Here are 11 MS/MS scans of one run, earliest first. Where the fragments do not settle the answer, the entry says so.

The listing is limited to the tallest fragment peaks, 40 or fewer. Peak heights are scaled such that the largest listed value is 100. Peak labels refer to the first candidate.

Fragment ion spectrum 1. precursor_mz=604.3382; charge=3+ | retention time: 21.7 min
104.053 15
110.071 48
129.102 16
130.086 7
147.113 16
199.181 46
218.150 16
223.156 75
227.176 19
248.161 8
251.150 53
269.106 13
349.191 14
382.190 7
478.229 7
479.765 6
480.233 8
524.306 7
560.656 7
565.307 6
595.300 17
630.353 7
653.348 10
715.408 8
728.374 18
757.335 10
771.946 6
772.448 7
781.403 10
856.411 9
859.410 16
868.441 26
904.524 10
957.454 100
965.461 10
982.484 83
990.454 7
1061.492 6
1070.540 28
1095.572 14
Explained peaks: imm(M) 104.053, imm(H) 110.071, b2 269.106, b3 382.190, y17^3 560.656, y13^2 630.353, y15^2 715.408, y16^2 771.946, y16^2 isotope 772.448, y9 904.524
Candidates, best first:
  MHIAVAGNIGAGKTTLTR (confidence 60%)
Probably mixed in: HITVNYMMAK (2+), giving y1 147.113, y2 218.150, b2 251.150, y3 349.191, y4 480.233, b5 565.307, b6 728.374, y6 757.335, b7 859.410, y8 957.454, b8 990.454, b9 1061.492, y9 1070.540

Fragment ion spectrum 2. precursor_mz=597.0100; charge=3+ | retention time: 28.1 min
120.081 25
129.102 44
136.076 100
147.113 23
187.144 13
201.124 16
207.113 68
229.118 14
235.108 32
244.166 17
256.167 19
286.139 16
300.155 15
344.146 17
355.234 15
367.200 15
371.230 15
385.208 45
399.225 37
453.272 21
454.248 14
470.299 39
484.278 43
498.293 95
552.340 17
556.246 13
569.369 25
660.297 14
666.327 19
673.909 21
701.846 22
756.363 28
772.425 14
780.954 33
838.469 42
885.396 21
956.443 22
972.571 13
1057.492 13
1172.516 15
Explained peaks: imm(F) 120.081, y1-H2O 129.102, y1 147.113, a2 201.124, b2 229.118, internal ALA 256.167, internal DIA 300.155, b3 344.146, internal ALAV 355.234, y12^2 673.909, b14^2 772.425, y14^2 780.954, y15^2 838.469, y9 972.571
Candidates, best first:
  LDDVFVKKDDIALAVK (confidence 90%)
Backbone bonds with an ion: 7 of 15; Protein: Band 7 protein (Celly_1324, F0RHB0); Residues: 127-142
Probably mixed in: AYYAFDTAESLDEHR (3+), giving b2 235.108, y4 556.246, y6 756.363, y8 956.443, y9 1057.492, y10 1172.516

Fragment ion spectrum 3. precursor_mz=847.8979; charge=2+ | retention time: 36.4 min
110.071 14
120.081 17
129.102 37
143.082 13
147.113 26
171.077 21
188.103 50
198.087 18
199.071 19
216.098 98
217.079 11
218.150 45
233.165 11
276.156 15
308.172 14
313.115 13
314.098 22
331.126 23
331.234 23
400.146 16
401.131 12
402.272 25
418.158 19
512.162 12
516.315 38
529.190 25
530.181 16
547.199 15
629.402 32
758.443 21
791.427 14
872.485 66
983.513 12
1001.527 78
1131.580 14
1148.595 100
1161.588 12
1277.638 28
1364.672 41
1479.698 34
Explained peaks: imm(F) 120.081, y1-H2O 129.102, y1 147.113, a2 188.103, b2-H2O 198.087, b2-NH3 199.071, b2 216.098, y2 218.150, b3-H2O 313.115, b3-NH3 314.098, b3 331.126, y3 331.234, b4-H2O 400.146, b4-NH3 401.131, y4 402.272, b4 418.158, y5 516.315, b5-H2O 529.190, b5 547.199, y6 629.402, y7 758.443, y8 872.485, y9-H2O 983.513, y9 1001.527, y10 1148.595, y11 1277.638, y12 1364.672, y13 1479.698
Candidates, best first:
  NTDSEFENELNALAK (confidence 99%)
Backbone bonds with an ion: 13 of 14; Protein: DUF4177 domain-containing protein (Celly_0505, F0RA11); Residues: 15-29

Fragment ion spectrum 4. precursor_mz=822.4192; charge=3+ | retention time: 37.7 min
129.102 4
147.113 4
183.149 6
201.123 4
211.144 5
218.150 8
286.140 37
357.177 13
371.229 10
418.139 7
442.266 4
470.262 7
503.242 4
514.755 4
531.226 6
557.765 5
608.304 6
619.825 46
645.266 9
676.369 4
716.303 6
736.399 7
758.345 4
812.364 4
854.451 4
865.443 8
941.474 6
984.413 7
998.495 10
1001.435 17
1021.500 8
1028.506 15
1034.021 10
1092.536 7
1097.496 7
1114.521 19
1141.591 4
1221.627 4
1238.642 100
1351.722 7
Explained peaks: y1-H2O 129.102, y1 147.113, internal IP-CO 183.149, y2-NH3 201.123, internal IP 211.144, y2 218.150, b3 286.140, internal ENL 357.177, internal NC[+71.0371]E 418.139, a5 442.266, b5 470.262, y8^2 514.755, internal C[+71.0371]ENL 531.226, y5 608.304, y10^2 619.825, y11^2 676.369, y6 736.399, b7 758.345, y14^2 854.451, y7 865.443, y15^2 941.474, b9-NH3 984.413, y16^2 998.495, b9 1001.435, y8 1028.506, y17^2 1034.021, b10-NH3 1097.496, b10 1114.521, y9 1141.591, y10 1238.642, y11 1351.722
Candidates, best first:
  LGDLANC[+71.0371]ENLIPLYEKNFEAK (confidence 90%)
Protein: TPR domain protein (Celly_0800, F0RCF5); Residues: 242-262

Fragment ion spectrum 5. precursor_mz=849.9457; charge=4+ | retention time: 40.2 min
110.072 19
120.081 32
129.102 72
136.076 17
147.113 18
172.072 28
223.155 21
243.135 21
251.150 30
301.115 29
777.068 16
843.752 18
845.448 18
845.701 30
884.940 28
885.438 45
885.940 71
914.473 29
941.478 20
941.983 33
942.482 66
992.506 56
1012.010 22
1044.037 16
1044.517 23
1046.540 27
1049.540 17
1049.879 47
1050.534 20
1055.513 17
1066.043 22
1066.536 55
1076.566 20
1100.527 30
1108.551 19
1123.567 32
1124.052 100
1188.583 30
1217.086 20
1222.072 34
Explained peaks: imm(H) 110.072, imm(F) 120.081, imm(Y) 136.076, a2 223.155, b2 251.150, parent-H2O^4 845.448, parent-NH3^4 845.701, y8 914.473, y18^2 1012.010, y28^3 1049.540, y28^3 isotope 1049.879, b19-NH3^2 1076.566, y10 1100.527, y20-H2O^2 1123.567, y20-NH3^2 1124.052
Candidates, best first:
  HLLELANQVDLKGAIENYFKGEPINQTEGR (confidence 60%)

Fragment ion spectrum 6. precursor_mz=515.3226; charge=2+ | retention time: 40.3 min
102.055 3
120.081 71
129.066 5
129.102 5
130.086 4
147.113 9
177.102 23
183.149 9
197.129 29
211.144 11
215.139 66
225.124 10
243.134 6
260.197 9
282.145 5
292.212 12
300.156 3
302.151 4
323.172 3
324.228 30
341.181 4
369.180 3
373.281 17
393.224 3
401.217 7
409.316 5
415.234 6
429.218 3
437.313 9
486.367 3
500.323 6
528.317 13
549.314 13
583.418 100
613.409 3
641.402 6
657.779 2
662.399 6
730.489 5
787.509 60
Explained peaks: a1 102.055, imm(F) 120.081, y1-H2O 129.102, y1-NH3 130.086, y1 147.113, internal PI-CO 183.149, internal PI 211.144, a2 215.139, b2-H2O 225.124, b2 243.134, y2 260.197, b3-H2O 282.145, y5^2 292.212, b3 300.156, internal GFP 302.151, internal PIL 324.228, y3 373.281, internal IGFP 415.234, b4-H2O 429.218, internal PILI 437.313, y4 486.367, y5 583.418, y6 730.489, y7 787.509
Candidates, best first:
  EIGFPILIK (confidence 99%)
Backbone bonds with an ion: 7 of 8; Protein: Pyruvate carboxylase (Celly_2420, F0RHH1); Residues: 149-157

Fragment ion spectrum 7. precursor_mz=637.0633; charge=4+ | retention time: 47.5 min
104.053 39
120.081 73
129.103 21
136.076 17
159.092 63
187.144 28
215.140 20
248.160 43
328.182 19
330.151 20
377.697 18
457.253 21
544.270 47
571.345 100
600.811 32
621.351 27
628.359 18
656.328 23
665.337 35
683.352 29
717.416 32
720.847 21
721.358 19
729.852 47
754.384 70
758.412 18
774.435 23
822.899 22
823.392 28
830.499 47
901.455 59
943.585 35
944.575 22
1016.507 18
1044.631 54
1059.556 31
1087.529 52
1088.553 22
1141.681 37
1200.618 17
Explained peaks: imm(F) 120.081, imm(W) 159.092, b7^2 377.697, b4 457.253, b9^2 544.270, y9^2 600.811, y4 621.351, y10-H2O^2 656.328, y10^2 665.337, b6 683.352, b12-H2O^2 720.847, b12^2 729.852, b7 754.384, y5 758.412, y12^2 822.899, b8 901.455, y7 1016.507, b9 1087.529, y9 1200.618
Candidates, best first:
  SVRNPEAFWEEIAEEHFLWR (confidence 99%)
Backbone bonds with an ion: 11 of 19; Protein: Acetate--CoA ligase (Celly_1908, F0RCN4); Residues: 19-38
Probably mixed in: MPTLLQILDTK (2+), giving y2 248.160, b3 330.151, y6 717.416, y7 830.499, y8 943.585, y9 1044.631, y10 1141.681

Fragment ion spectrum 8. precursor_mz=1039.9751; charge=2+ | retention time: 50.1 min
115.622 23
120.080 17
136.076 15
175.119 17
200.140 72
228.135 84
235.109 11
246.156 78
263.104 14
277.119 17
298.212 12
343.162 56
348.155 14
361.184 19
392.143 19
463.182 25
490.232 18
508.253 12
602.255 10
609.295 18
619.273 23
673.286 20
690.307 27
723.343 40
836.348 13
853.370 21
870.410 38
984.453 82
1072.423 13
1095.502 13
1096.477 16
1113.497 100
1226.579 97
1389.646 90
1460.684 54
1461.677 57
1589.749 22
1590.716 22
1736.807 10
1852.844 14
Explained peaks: imm(F) 120.080, imm(Y) 136.076, y1 175.119, a2 200.140, b2 228.135, internal AY 235.109, y2 246.156, internal DF 263.104, internal FE 277.119, b3 343.162, internal FEA 348.155, y3 361.184, internal DFE 392.143, internal DFEA 463.182, b4 490.232, y4 508.253, y5 609.295, b5 619.273, b6-NH3 673.286, b6 690.307, y6 723.343, b7-NH3 836.348, b7 853.370, y7 870.410, y8 984.453, b9 1095.502, y9-NH3 1096.477, y9 1113.497, y10 1226.579, y11 1389.646, y12 1460.684, y12 isotope 1461.677, y14 1736.807
Candidates, best first:
  NLDFEAYLENFNTFDAR (confidence 99%)
Backbone bonds with an ion: 15 of 16; Protein: Uncharacterized protein (Celly_1349, F0RHD5); Residues: 162-178

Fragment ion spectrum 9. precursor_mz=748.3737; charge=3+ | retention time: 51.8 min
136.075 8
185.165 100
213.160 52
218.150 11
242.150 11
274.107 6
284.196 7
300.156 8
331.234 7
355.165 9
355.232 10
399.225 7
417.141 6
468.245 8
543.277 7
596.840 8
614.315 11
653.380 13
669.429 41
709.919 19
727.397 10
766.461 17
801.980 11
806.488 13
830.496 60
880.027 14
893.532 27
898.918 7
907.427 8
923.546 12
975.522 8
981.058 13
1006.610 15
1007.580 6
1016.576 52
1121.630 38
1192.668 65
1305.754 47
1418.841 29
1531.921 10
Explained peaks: imm(Y) 136.075, y3-NH3 300.156, b3 417.141, b15-NH3^2 898.918, b15^2 907.427
Candidates, best first:
  DWDVVHLDEKGIENYIANL (confidence 60%)
Probably mixed in: VIADSVGALLLADISHPAGLIAK (3+), giving b2 213.160, y2 218.150, b3 284.196, y3 331.234, b4 399.225, y7 669.429, y8 806.488, y10 1006.610, y11 1121.630, y12 1192.668, y13 1305.754, y14 1418.841, y15 1531.921

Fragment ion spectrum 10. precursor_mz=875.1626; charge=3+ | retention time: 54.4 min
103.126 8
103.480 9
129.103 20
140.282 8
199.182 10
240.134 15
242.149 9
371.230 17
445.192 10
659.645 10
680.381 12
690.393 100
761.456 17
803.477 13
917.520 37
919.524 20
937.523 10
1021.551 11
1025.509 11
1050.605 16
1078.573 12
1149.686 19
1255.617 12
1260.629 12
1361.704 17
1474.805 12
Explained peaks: b2-H2O 240.134, b3 371.230, internal ITDD 445.192, y6 690.393, y7 803.477, y8 917.520, b8-H2O 919.524, b10 1149.686, y12 1361.704
Candidates, best first:
  EKIPLENLLVITDDINLPFGTIR (confidence 90%)
Backbone bonds with an ion: 6 of 22; Protein: Peptidyl-tRNA hydrolase (pth, F0RBH3); Residues: 121-143

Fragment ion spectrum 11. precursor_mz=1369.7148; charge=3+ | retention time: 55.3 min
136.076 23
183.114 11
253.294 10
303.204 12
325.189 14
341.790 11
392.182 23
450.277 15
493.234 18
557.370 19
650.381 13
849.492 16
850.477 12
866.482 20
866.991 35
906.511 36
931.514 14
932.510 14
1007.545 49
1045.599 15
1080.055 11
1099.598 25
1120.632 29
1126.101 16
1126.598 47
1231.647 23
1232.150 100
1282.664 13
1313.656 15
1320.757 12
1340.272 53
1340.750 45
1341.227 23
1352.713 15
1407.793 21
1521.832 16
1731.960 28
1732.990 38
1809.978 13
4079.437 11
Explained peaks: imm(Y) 136.076, y3 303.204, internal PLN 325.189, b3 392.182, y4 450.277, b4 493.234, y6 650.381, y8 849.492, y17^2 866.482, y17^2 isotope 866.991, y9 906.511, y10 1007.545, y11 1120.632, y24^2 1231.647, y13 1320.757, y14 1407.793, y15 1521.832, y17 1731.960
Candidates, best first:
  LDYTPTEDDIIQKIEVGNISMPLNSSLITGAQSLFGVK (confidence 90%)
Backbone bonds with an ion: 14 of 37; Protein: Gliding motility protein SprA N-terminal domain-containing protein (Celly_1877, F0RCK3); Residues: 220-257

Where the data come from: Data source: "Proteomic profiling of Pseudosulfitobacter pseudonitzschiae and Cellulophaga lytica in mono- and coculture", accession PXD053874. Species listed for the study: Cellulophaga lytica and Pseudosulfitobacter pseudonitzschiae. The study examines how coculture on agar affects the proteomes of the marine bacteria Pseudosulfitobacter pseudonitzschiae SW and Cellulophaga lytica PlyA2, which interact through microbial hitchhiking. Monocultures of each strain and cocultures were grown on rich marine agar, with four biological replicate plates per condition, and analysed by label-free shotgun proteomics. Experimental condition: material: cells from agar colonies; medium: RMAR agar (1.2% agar). Protein cleavage by trypsin. Recorded with HCD fragmentation (instrument: Orbitrap Exploris 480).